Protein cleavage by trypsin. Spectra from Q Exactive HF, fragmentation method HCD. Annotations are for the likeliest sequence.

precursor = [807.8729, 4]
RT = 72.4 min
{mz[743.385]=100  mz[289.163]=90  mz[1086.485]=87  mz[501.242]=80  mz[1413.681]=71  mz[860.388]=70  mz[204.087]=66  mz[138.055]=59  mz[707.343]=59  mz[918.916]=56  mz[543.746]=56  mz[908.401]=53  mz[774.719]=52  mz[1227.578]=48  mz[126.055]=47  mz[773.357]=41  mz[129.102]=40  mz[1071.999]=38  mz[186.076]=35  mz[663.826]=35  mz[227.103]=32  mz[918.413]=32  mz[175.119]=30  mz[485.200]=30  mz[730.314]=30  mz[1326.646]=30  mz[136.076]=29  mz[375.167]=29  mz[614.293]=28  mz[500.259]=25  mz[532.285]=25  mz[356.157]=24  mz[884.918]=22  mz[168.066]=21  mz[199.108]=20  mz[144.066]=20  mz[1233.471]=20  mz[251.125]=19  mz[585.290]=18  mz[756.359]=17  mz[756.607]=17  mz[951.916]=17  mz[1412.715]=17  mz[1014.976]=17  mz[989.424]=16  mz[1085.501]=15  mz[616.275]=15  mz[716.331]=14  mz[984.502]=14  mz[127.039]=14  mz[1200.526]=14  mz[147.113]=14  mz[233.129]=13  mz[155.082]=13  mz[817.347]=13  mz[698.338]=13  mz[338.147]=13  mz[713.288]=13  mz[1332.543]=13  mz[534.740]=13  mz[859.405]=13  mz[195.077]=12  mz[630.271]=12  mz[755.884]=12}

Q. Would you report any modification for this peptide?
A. Yes, it carries deamidation on N29.

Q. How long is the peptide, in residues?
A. Its length is 31 residues.

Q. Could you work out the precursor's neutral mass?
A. 3227.462 Da, where the mass equals 4 times (m/z − 1.00728).

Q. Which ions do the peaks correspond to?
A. 175.119 (y1); 289.163 (y2); 501.242 (y4); 251.125 (y4^2+); 716.331 (y6); 773.357 (y7); 860.388 (y8); 989.424 (y9); 1086.485 (y10); 543.746 (y10^2+); 1200.526 (y11); 908.401 (y18^2+); 951.916 (y19^2+); 743.385 (b6); 1227.578 (b11); 614.293 (b11^2+); 1326.646 (b12); 663.826 (b12^2+); 1413.681 (b13); 707.343 (b13^2+); 884.918 (b18^2+); 1014.976 (b20^2+); 1071.999 (b21^2+); 534.740 (y10-18^2+); 698.338 (b13-18^2+); 155.082 (internal PG); 199.108 (internal PE-28); 227.103 (internal PE); 356.157 (internal PGGGS); 375.167 (internal PYN); 485.200 (internal PGSQD); 136.076 (immonium Y)

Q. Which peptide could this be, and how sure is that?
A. RPPYTQPGSQDVSPGGGSPYNPESGSQPN(deam)NR [0.90]

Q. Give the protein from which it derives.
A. Hemolin (A0A8R2R804), residues 912 to 942; the same sequence is also encoded elsewhere (other genes: 9).

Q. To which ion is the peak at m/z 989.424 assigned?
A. m/z 989.424 is assigned as y9, that is, the last 9 residues (ESGSQPNNR), charge 1+.

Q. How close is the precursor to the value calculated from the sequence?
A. Theory gives m/z 807.8699; the error is then +3.7 ppm.

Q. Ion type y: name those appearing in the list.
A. y1, y2, y4, y6, y7, y8, y9, y10, y11, y18 and y19.